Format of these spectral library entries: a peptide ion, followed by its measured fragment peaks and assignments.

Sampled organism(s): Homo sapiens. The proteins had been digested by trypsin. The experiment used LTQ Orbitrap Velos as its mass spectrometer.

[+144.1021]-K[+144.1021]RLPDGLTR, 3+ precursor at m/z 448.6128
(110.070,0.125)
(158.091,0.129) "y1-NH3"
(175.118,0.496) "y1"
(259.138,0.146) "y2-NH3"
(264.694,0.076)
(266.195,0.211)
(273.207,0.059)
(278.693,0.172) "b2-NH3++"
(280.176,0.103)
(287.206,0.275) "b2++"
(291.214,0.063)
(321.237,0.331)
(329.677,0.063) "y6++"
(329.750,0.060)
(335.234,0.145) "b3-NH3++"
(400.786,0.080)
(413.795,0.172)
(433.938,0.168)
(436.937,0.064)
(441.274,0.255) "b5-NH3++"
(442.609,0.217) "precursor-H2O+++"
(442.939,1.000) "precursor-NH3+++"
(445.752,0.348)
(446.269,0.912) "y4"
(469.785,0.102) "b6-NH3++"
(478.298,0.345) "b6++"
(512.329,0.057)
(520.842,0.352)
(534.838,0.241) "b7++"
(561.295,0.148) "y5"
(563.355,0.086)
(571.362,0.062)
(576.358,0.153) "b8-H2O++"
(585.361,0.102) "b8++"
(591.855,0.188)
(594.367,0.178)
(600.366,0.631)
(658.347,0.513) "y6"
(754.466,0.149)
(771.430,0.163) "y7"
ID confidence: good

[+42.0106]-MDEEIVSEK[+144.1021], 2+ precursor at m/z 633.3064
(102.055,0.075) "Imm-E"
(104.053,0.086) "Imm-M"
(130.050,0.034)
(136.076,0.033)
(145.108,0.115) "whole tag"
(146.064,0.230) "a1"
(159.077,0.047)
(166.054,0.056)
(174.059,0.409) "b1"
(181.061,0.045)
(185.056,0.100)
(185.165,0.037)
(197.129,0.034)
(199.072,0.049) "SE-H2O internal"
(215.139,0.064)
(217.082,0.288) "SE internal"
(223.075,0.033)
(227.066,0.090) "DE-H2O internal"
(228.183,0.052)
(241.082,0.116) "EE-H2O internal"
(245.077,1.000) "DE internal"
(246.194,0.044)
(259.093,0.147) "EE internal"
(289.086,0.372) "b2"
(291.215,0.679) "y1"
(296.088,0.042)
(356.109,0.111) "DEE-H2O internal"
(374.120,0.228) "DEE internal"
(402.247,0.103) "y2-H2O"
(404.300,0.037)
(418.128,0.119) "b3"
(420.258,0.136) "y2"
(444.529,0.035)
(487.264,0.057)
(489.280,0.044) "y3-H2O"
(507.290,0.664) "y3"
(547.172,0.066) "b4"
(588.349,0.054) "y4-H2O"
(606.359,0.416) "y4"
(719.442,0.104) "y5"
ID confidence: firm

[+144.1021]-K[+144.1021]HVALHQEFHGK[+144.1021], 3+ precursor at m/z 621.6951
(110.071,0.909) "Imm-H"
(145.107,0.193)
(163.118,0.432)
(243.151,0.250) "y3++"
(266.125,0.192) "HQ internal"
(291.215,0.415) "y1"
(348.236,0.568) "y2"
(362.739,0.288) "b4++"
(419.281,0.293) "b5++"
(436.230,0.251) "y6-H2O++"
(436.724,0.299) "y6-NH3++"
(444.223,0.227)
(444.282,0.171)
(444.478,0.140)
(444.544,0.166)
(472.960,0.261)
(473.813,0.695)
(477.316,0.148)
(485.295,1.000) "y3"
(487.811,0.399) "b6++"
(496.245,0.167)
(496.324,0.245)
(513.765,0.450) "y7++"
(551.840,0.576) "b7++"
(554.365,0.300) "b2"
(615.358,0.140)
(616.023,0.401) "precursor-NH3+++"
(616.359,0.904) "b8++"
(632.363,0.717) "y4"
(653.435,0.372) "b3"
(689.897,0.170) "b9++"
(708.937,0.270)
(724.472,0.724) "b4"
(743.396,0.203) "y5-H2O"
(761.406,0.634) "y5"
(773.460,0.171)
(837.556,0.689) "b5"
(859.987,0.343)
(872.439,0.324) "y6-NH3"
(889.464,0.239) "y6"
ID confidence: firm

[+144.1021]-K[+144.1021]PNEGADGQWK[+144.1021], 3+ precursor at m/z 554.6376
(145.108,0.124) "whole tag"
(159.092,0.146) "Imm-W"
(163.119,0.132)
(195.160,0.177)
(209.157,0.123) "b1++"
(212.104,0.136) "PN internal"
(228.183,0.095)
(230.639,0.075) "y2-NH3++"
(291.216,0.761) "y1"
(294.176,0.079)
(314.706,0.295) "b3++"
(315.200,0.146)
(341.147,0.083) "PNE internal"
(365.230,0.328)
(379.227,0.382) "b4++"
(407.738,0.859) "b5++"
(417.308,0.256) "b1"
(429.259,0.184)
(443.257,0.297) "b6++"
(444.488,0.108)
(475.300,0.123)
(477.296,1.000) "y2"
(492.260,0.090) "b7-NH3++"
(500.771,0.757) "b7++"
(529.282,0.178) "b8++"
(537.795,0.192)
(548.635,0.164) "precursor-H2O+++"
(548.966,0.266) "precursor-NH3+++"
(584.235,0.104) "PNEGAD internal"
(588.328,0.195) "y3-NH3"
(593.311,0.121) "b9++"
(628.406,0.077) "b3"
(645.351,0.142) "y4-NH3"
(662.377,0.629) "y4"
(750.894,0.085)
(759.402,0.182)
(760.389,0.076)
(777.405,0.302) "y5"
(814.470,0.094) "b5"
(905.464,0.139) "y7"
ID confidence: firm

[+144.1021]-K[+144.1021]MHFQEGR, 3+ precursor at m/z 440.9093
(110.072,0.056) "Imm-H"
(120.082,0.032) "Imm-F"
(145.109,0.020) "whole tag"
(158.093,0.018) "y1-NH3"
(175.120,0.030) "y1"
(195.160,0.024)
(209.146,0.022)
(209.156,0.023) "b1++"
(232.142,0.061) "y2"
(237.136,0.021)
(291.218,0.021)
(328.211,0.027)
(329.212,0.210)
(343.209,0.070) "b3++"
(361.186,0.031) "y3"
(387.192,0.018) "y6++"
(402.747,0.042)
(416.745,0.018) "b4++"
(439.280,0.123)
(444.520,0.023)
(445.646,0.021)
(445.672,0.015)
(445.773,1.000)
(446.023,0.300)
(446.233,0.194)
(446.483,0.049)
(468.300,0.021)
(471.234,0.015) "y4-H2O"
(472.216,0.023) "y4-NH3"
(480.775,0.022) "b5++"
(489.245,0.075) "y4"
(517.333,0.022)
(517.834,0.070)
(585.864,0.021)
(586.364,0.144)
(588.804,0.037)
(636.313,0.148) "y5"
(685.411,0.019) "b3"
(773.375,0.028) "y6"
(935.593,0.018)
ID confidence: firm